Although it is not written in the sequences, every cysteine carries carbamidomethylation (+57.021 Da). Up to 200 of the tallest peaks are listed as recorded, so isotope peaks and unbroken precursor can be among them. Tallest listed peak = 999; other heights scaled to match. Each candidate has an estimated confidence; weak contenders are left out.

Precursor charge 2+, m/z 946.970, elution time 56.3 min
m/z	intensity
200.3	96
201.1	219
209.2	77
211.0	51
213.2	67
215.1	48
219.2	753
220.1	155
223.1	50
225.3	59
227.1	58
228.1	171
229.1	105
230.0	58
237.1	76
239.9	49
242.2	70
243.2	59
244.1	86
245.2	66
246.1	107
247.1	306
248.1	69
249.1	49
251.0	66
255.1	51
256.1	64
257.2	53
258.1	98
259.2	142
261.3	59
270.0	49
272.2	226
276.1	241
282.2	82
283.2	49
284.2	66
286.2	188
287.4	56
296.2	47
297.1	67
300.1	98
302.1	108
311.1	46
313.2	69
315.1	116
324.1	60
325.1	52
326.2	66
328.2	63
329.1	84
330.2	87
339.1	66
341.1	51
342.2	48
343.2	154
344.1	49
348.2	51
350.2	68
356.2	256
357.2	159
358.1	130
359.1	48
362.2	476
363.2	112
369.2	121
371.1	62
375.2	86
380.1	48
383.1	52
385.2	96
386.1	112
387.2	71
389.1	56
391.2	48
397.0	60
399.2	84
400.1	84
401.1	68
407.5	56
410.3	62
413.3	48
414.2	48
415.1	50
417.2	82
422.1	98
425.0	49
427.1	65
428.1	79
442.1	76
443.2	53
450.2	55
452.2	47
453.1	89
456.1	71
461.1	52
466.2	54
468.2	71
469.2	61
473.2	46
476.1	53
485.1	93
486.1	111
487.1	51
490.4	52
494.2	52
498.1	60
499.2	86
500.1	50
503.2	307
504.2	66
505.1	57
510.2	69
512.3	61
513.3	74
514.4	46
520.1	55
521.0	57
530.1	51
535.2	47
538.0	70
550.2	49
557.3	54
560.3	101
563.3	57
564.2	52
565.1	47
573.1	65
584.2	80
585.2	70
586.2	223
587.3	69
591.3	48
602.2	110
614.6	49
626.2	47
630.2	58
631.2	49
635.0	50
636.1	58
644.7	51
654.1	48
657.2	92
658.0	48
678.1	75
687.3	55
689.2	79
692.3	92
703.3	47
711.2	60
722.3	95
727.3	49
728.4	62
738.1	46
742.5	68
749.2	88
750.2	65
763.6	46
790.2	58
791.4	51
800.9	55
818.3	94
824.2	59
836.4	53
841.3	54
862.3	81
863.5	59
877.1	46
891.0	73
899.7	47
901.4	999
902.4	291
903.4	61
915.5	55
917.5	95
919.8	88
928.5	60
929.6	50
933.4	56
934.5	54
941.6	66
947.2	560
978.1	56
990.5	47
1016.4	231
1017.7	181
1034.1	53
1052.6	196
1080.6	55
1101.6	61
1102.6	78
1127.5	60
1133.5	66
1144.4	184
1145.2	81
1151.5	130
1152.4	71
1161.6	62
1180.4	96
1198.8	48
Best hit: NIQM(+15.99)VFQDPFASLNPR [0.99]
Bonds covered: 12 of 15 | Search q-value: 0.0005 | From protein: Oligopeptide transport ATP-binding protein AppF (appF, P42065) | Protein's organism: Bacillus subtilis | Order not shown by the fragments: N1-I2, P9-F10, P15-R16
Interpreted peaks: 211.0 (b2-NH3) | 228.1 (b2) | 272.2 (y2) | 328.2 (a3) | 339.1 (b3-NH3) | 356.2 (b3) | 369.2 (y3-NH3) | 386.1 (y3) | 485.1 (b4-H2O) | 486.1 (b4-NH3) | 499.2 (y4) | 503.2 (b4) | 504.2 (b4 iso1) | 584.2 (b5-H2O) | 586.2 (y5) | 587.3 (y5 iso1) | 602.2 (b5) | 657.2 (y6) | 658.0 (y6 iso1) | 749.2 (b6) | 901.4 (y8) | 902.4 (y8 iso1) | 1016.4 (y9) | 1144.4 (y10)

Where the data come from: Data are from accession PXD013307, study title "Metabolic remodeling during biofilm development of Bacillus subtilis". The material is from Bacillus subtilis subsp. subtilis NCIB 3610 = ATCC 6051 = DSM 10. Conditions of this sample: strain: NCIB 3610; material: pellicle biofilm cells; time: 28 h. Digest: trypsin. Fragmentation = HCD. MS2 resolution: low (0.5 m/z tolerance).